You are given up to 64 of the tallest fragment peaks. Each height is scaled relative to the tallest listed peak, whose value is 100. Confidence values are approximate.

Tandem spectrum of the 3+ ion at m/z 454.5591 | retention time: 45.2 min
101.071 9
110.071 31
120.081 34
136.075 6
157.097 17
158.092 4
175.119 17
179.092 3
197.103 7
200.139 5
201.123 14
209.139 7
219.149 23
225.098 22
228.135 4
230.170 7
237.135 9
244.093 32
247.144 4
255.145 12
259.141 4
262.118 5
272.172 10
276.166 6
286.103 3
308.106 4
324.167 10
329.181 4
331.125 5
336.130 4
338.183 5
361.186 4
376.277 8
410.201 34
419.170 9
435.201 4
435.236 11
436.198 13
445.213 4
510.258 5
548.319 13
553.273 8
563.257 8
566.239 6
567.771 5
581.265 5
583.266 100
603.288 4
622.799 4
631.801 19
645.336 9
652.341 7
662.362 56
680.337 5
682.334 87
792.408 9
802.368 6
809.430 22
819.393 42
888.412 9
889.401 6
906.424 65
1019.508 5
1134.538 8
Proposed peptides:
* VGADLSHVFC(+57.02)TR | firm
PTMs: carbamidomethylation on C10
Molecular formula: C58H92N18O18S
Theoretical neutral mass: 1360.6558 Da
Precursor error: -0.2 ppm
Bonds covered: 11 of 11
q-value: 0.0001
Organism: Felis catus
Measured neutral mass: 1360.655 Da
Order not fixed by the main ion series: none
Assignments:
- immonium H, 110.071
- immonium F, 120.081
- b2, 157.097
- y1-NH3, 158.092
- y1, 175.119
- int(SH-CO), 197.103
- a3, 200.139
- int(LS), 201.123
- int(HV-CO), 209.139
- int(VF-CO), 219.149
- int(SH), 225.098
- b3, 228.135
- int(HV), 237.135
- int(GAD), 244.093
- int(VF), 247.144
- y2-NH3, 259.141
- y2, 276.166
- int(FC(+57.02)), 308.106
- int(SHV), 324.167
- int(LSH), 338.183
- y6++, 410.201
- y3-NH3, 419.170
- y3, 436.198
- y8++, 510.258
- y4-NH3, 566.239
- y9++, 567.771
- y4, 583.266
- y10++, 603.288
- y11-H2O++, 622.799
- y11++, 631.801
- a7, 652.341
- b7, 680.337
- y5, 682.334
- y6-NH3, 802.368
- y6, 819.393
- y7-H2O, 888.412
- y7-NH3, 889.401
- y7, 906.424
- y8, 1019.508
- y9, 1134.538

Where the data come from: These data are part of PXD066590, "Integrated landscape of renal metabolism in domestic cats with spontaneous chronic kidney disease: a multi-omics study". Sample source (organism): Felis catus. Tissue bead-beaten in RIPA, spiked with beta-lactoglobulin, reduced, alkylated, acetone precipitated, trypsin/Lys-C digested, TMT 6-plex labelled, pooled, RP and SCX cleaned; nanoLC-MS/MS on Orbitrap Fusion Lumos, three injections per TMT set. Experimental condition: material: kidney medulla. Protease for the digest: trypsin. What were the spectra measured on? Orbitrap Fusion Lumos.